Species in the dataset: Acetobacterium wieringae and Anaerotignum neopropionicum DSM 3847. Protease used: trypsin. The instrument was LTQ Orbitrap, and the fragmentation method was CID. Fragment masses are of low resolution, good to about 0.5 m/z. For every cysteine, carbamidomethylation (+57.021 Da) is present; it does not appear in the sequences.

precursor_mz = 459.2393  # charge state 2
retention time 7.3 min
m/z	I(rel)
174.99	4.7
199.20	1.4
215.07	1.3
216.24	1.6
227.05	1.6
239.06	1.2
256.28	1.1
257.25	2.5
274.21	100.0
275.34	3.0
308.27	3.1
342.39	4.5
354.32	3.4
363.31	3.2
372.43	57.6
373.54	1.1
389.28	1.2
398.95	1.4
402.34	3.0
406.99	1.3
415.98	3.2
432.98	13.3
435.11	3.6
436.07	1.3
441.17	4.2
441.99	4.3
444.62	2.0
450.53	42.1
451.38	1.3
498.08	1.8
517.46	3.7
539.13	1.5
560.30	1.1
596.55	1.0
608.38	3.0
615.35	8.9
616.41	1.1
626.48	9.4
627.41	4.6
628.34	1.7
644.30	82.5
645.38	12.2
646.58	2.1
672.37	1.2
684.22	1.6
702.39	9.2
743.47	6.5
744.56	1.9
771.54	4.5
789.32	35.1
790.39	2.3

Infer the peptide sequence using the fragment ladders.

A precursor at m/z 459.2393 with charge 2+ means a neutral mass of 916.464 Da.

From the C-terminus, the y series, with water plus one proton (19.018) as its origin:
y1 174.99: +155.97 = R
y2 274.21: +99.22 = V
y? 615.35: +341.14 = a stretch of undetermined residues
y? 702.39: +87.04 = S
y? 789.32: +86.93 = S
From the final y ion to the whole peptide (MH+): 128.15 = K/Q

The b-ion series, read from the N-terminus, with a start of 1.007 (one proton):
b? 644.30: +643.29 = a stretch of undetermined residues
b? 743.47: +99.17 = V
Step from the final b ion to the whole peptide (MH+ - H2O): 155.99 = R

The steps fix (K/Q)SS<gap 341.14>VR, where a mass stands for residues that they leave open.

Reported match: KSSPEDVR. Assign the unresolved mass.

341.14 Da is PED, whose residues add up to 341.122.
Its calculated mass is 916.461 Da, and the precursor gives 916.464.

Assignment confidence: 99%
Interpreted peaks: y1 = 174.99, y2-NH3 = 257.25, y2 = 274.21, y5²⁺ = 308.27, b7²⁺ = 372.43, prec-H2O²⁺ = 450.53, y5 = 615.35, y5 iso1 = 616.41, b6 = 644.30, b6 iso1 = 645.38, y6 = 702.39, b7 = 743.47, b7 iso1 = 744.56, y7 = 789.32, y7 iso1 = 790.39